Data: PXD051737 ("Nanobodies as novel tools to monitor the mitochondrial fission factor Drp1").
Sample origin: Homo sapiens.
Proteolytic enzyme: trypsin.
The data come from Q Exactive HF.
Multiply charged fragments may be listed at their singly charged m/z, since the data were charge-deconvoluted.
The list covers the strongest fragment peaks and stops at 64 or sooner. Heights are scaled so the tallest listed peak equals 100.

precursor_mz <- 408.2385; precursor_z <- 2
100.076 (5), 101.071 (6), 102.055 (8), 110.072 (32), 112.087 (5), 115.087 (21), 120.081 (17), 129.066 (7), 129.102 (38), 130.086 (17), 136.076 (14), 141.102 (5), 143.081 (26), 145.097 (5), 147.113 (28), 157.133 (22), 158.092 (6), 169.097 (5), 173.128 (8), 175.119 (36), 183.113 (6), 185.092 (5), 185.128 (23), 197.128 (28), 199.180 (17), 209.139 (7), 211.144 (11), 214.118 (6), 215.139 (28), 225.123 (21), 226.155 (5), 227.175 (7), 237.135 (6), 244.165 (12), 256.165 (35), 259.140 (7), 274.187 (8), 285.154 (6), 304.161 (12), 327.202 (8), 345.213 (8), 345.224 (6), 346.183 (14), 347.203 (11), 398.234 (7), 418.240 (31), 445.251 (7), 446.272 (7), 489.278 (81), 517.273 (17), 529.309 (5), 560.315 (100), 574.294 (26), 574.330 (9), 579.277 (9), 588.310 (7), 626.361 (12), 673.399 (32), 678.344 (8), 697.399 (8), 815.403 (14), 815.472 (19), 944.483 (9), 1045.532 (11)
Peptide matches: {"AALAAAATR": "99%"}
Monoisotopic mass: 814.4661 Da
Precursor mass error: -4.5 ppm
Intensity explained: 42%
Bond coverage: 6 of 8
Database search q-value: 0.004
Source protein: Importin-9 (IPO9, Q96P70)
Position in protein: 419-427
Observed mass: 814.462 Da
Peptide ends: one end was not made by the enzyme
Explained peaks:
| m/z | ion |
|---|---|
| 560.32 | y6 |
| 489.28 | y5 |
| 175.12 | y1 |
| 256.17 | b3 |
| 673.40 | y7 |
| 418.24 | y4 |
| 143.08 | b2 |
| 115.09 | a2 |
| 815.47 | p |
| 347.20 | y3 |
| 327.20 | b4 |
| 259.14 | y2-NH3 |
| 285.15 | int(AAAA) |
| 158.09 | y1-NH3 |
| 214.12 | int(AAA) |
| 112.09 | immonium R-NH3 |